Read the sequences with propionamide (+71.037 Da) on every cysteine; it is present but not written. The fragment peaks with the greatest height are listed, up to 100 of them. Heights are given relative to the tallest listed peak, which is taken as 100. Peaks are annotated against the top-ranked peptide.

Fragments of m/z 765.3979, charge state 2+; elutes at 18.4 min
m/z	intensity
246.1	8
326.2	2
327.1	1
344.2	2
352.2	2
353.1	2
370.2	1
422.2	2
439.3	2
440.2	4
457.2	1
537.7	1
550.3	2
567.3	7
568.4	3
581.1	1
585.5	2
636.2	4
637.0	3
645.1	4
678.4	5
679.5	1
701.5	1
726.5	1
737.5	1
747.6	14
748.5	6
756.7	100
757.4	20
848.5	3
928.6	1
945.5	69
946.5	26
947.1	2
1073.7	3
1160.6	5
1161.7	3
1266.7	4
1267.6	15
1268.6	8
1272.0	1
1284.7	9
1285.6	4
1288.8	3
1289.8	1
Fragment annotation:
  678.4 y6
  848.5 y8
  945.5 y9
  1073.7 y10
  1160.6 y11
  1288.8 y12
  645.1 y12++
  370.2 b3
  457.2 b4
  1284.7 b12
  352.2 b3-H2O
  353.1 b3-NH3
  439.3 b4-H2O
  440.2 b4-NH3
  567.3 b5-H2O
  1266.7 b12-H2O
  1267.6 b12-NH3
  756.7 precursor-H2O++
  679.5 y6 13C
  946.5 y9 13C
  1161.7 y11 13C
  1268.6 b12-NH3 13C
  1285.6 b12 13C
  1289.8 y12 13C
Proposed peptide: QIQSKPGLSTEDAR - almost certain, 99%
Molecular formula: C63H108N20O24
Theoretical neutral mass: 1528.7845 Da
Precursor error: -2.1 ppm
Share of listed intensity explained: 78%
Bonds covered: 7 of 13
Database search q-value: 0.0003
Precursor neutral mass: 1528.781 Da

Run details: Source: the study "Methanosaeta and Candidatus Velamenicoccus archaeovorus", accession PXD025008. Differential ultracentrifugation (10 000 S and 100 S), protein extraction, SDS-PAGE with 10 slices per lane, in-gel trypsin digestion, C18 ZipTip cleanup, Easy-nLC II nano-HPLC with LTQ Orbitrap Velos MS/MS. Protease for the digest: trypsin. Instrument: LTQ Orbitrap Velos, CID. Fragment tolerance: 0.5 m/z.